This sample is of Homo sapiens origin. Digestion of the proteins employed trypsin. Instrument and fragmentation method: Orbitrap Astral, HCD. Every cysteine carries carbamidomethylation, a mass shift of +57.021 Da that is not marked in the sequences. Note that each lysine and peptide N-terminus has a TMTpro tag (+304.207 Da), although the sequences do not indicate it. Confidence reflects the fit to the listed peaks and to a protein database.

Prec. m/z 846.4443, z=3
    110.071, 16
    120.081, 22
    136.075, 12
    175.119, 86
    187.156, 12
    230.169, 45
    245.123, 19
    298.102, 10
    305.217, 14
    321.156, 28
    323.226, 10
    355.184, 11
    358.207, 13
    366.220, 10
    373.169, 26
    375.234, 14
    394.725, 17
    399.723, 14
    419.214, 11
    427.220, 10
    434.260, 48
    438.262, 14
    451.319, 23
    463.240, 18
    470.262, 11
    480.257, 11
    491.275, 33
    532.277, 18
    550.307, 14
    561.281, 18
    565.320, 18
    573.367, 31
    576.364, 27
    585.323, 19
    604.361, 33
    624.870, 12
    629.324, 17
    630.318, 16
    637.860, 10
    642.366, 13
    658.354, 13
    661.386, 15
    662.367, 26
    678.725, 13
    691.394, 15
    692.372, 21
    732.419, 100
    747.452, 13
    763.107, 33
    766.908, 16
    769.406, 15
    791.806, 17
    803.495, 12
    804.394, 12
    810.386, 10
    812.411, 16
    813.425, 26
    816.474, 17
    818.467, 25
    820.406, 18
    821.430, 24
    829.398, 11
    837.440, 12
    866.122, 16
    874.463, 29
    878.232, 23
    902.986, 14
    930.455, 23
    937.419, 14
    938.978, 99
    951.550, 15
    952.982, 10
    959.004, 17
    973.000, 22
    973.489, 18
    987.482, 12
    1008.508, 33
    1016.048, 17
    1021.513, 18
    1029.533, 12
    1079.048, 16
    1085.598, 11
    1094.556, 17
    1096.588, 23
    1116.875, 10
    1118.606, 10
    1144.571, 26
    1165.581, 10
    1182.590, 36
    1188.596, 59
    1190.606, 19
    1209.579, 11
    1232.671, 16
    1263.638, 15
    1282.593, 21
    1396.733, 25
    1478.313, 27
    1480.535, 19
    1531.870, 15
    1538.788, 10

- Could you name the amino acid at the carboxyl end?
  R = arginine.

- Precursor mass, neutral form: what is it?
  From (m/z − 1.00728) × 3 we get 2536.311 Da.

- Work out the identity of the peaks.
  175.119 y1, 480.257 y4, 821.430 y7, 1021.513 y9, 1263.638 y11, 766.908 y13^2+, 874.463 y15^2+, 938.978 y16^2+, 661.386 b3, 1118.606 b7, 637.860 b8^2+, 973.000 b14^2+, 1029.533 b15^2+, 321.156 y2-17, 804.394 y7-17, 930.455 y16-17^2+, 987.482 y17-18^2+, 136.075 imm(Y), 305.217 whole tag

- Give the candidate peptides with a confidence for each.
  LQDETNLRLEAENNLAAYR
Confidence: confident, 99%

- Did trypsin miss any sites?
  Count: 1. Location: after R8.